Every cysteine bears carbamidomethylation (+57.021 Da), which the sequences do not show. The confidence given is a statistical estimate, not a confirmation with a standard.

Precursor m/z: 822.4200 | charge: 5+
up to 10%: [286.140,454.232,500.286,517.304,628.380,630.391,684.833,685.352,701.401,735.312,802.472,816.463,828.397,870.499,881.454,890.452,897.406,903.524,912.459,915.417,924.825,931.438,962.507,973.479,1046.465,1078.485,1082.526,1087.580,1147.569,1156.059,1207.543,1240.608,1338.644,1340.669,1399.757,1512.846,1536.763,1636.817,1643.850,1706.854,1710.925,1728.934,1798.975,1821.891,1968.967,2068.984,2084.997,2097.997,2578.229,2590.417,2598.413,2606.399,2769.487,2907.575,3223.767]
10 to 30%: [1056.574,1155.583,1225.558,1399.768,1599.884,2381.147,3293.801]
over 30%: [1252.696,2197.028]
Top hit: GLDGNKDQSYFLYTLSHEQIAQSLFPVGELEKPEVR
How sure: secure
Formula: C185H283N47O59
Explained intensity: 58%
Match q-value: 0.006
Protein's organism: Enterobacter cloacae
Measured neutral mass: 4107.064 Da
Peak assignments: 1252.70 (y11); 2197.03 (b19); 1056.57 (y9); 1599.88 (y14); 2381.15 (b21); 1225.56 (b11); 1512.85 (y13); 1078.49 (b10); 500.29 (y4); 1710.93 (y15-NH3); 628.38 (y5); 1399.76 (y12); 2578.23 (b23-H2O); 1798.98 (y16); 915.42 (b9); 870.50 (y7); 2068.98 (b18); 897.41 (b9-H2O); 1207.54 (b11-H2O); 1338.64 (b12); 286.14 (b3); 828.40 (b8)

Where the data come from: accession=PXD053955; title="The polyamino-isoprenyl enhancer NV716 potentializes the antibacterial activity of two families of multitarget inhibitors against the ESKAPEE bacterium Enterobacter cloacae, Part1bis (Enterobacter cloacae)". Sample from Enterobacter cloacae. Sample details: strain: ATCC 23355; material: cell lysate; extract: streptavidin enrichment of click-labelled proteins. The sample was digested using trypsin. The spectra were recorded on Q Exactive Plus. The peak lists were processed by MaxQuant, which moves fragments of known charge to their 1+ m/z.